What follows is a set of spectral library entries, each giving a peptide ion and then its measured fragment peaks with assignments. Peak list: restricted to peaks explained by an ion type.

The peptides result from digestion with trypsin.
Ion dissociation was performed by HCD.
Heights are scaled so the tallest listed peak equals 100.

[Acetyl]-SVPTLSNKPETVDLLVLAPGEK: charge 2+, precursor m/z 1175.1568
181.10	6	internal-PT-18
199.11	12	internal-PT
211.11	4	b_2-18
258.15	4	y_2-18
276.16	4	y_2
284.12	10	internal-PGE
326.17	4	b_3
399.22	10	a_4
409.21	14	b_4-18
427.22	9	b_4
430.23	100	y_4
483.26	4	y_5-18
501.27	32	y_5
513.27	4	internal-PTLSN
522.29	10	b_5-18
614.36	11	y_6
627.34	4	b_6
641.36	17	internal-PTLSNK
648.34	6	b_12^2
705.86	10	b_13^2
713.42	9	y_7
762.41	6	b_14^2
818.95	4	b_15^2
819.45	4	b_15^2 13C
826.50	4	y_8
868.48	5	b_16^2
939.60	6	y_9
1052.60	5	y_20-17^2
1054.61	5	y_10
1061.10	15	y_20^2
1166.64	6	precursor-17^2
1295.71	5	b_12
1410.69	11	b_13
1480.82	34	y_14
1523.82	6	b_14
1608.91	5	y_15
1735.93	4	b_16
1809.98	7	y_17
1849.02	4	b_17
1920.07	6	b_18
Posterior probability: 99%

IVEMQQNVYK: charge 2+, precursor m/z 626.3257
130.09	11	y_1-17
136.08	87	immonium Y
147.11	24	y_1
185.17	100	a_2
201.12	5	internal-VE-28
213.16	44	b_2
229.12	7	internal-VE
243.11	5	internal-QN
260.11	5	internal-MQ
310.18	15	y_2
342.21	12	b_3
409.25	3	y_3
523.29	11	y_4
634.32	6	y_5-17
651.35	12	y_5
712.33	7	b_6-17
762.39	10	y_6-17
779.40	13	y_6
910.45	25	y_7
1021.47	7	y_8-18
1022.47	7	y_8-17
1039.49	54	y_8
1138.56	11	y_9
Posterior probability: 99%

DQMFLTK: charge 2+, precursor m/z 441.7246
104.05	7	immonium M
120.08	100	immonium F
129.10	59	y_1-18
130.09	20	y_1-17
147.11	43	y_1
226.08	10	b_2-18
227.07	12	b_2-17
244.09	24	b_2
248.16	37	y_2
361.24	20	y_3
375.20	7	y_6-18^2
508.32	19	y_4
639.36	27	y_5
750.39	9	y_6-17
Posterior probability: 99%

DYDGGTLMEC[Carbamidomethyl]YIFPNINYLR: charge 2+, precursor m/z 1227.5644
175.12	16	y_1
591.21	11	b_6-18
889.49	100	y_7
1036.56	81	y_8
1149.65	30	y_9
1312.71	17	y_10
1472.74	33	y_11
1732.82	38	y_13
Posterior probability: 99%

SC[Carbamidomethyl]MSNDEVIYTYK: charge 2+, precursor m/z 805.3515
220.07	24	a_2
248.07	100	b_2
310.18	15	y_2
411.23	25	y_3
574.29	55	y_4
687.37	33	y_5
786.43	12	y_6
915.48	10	y_7
1030.51	15	y_8
1144.54	14	y_9
1231.59	34	y_10
1362.63	28	y_11
Posterior probability: 99%